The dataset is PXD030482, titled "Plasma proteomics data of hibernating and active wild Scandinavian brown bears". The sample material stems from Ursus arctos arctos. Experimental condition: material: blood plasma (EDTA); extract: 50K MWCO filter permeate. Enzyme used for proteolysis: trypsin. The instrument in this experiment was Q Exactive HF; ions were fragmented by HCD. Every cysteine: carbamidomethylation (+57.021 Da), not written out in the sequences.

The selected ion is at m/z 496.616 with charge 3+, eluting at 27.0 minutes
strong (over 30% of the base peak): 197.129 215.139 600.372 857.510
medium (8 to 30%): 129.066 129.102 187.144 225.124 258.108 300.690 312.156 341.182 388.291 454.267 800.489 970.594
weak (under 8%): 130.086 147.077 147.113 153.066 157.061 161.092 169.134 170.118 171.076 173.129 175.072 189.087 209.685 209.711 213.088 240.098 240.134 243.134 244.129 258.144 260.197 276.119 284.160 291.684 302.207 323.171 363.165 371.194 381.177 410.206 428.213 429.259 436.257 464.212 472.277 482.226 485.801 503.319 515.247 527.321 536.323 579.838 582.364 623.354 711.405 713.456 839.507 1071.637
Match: EISSTLGSIPDKLK
Conf.: secure, 99%
PTMs: none
Bond coverage: 12 of 13
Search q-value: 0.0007
Neutral mass: 1486.826 Da
Residues whose order the peaks leave open: E1-I2
Peak identities:
147.113 → y1
260.197 → y2
388.291 → y3
503.319 → y4
600.372 → y5
300.690 → y5^2+
713.456 → y6
800.489 → y7
857.510 → y8
429.259 → y8^2+
970.594 → y9
485.801 → y9^2+
1071.637 → y10
536.323 → y10^2+
579.838 → y11^2+
623.354 → y12^2+
243.134 → b2
129.102 → y1-H2O
130.086 → y1-NH3
582.364 → y5-H2O
291.684 → y5-H2O^2+
839.507 → y8-H2O
527.321 → y10-H2O^2+
225.124 → b2-H2O
312.156 → b3-H2O
215.139 → a2
147.077 → internal SS-CO
157.061 → internal SS-H2O
161.092 → internal ST-CO
171.076 → internal ST-H2O
175.072 → internal SS
189.087 → internal ST
213.088 → internal PD
240.134 → internal LGS-H2O
244.129 → internal DK
258.108 → internal SST-H2O
258.144 → internal LGS
276.119 → internal SST
341.182 → internal PDK
454.267 → internal IPDK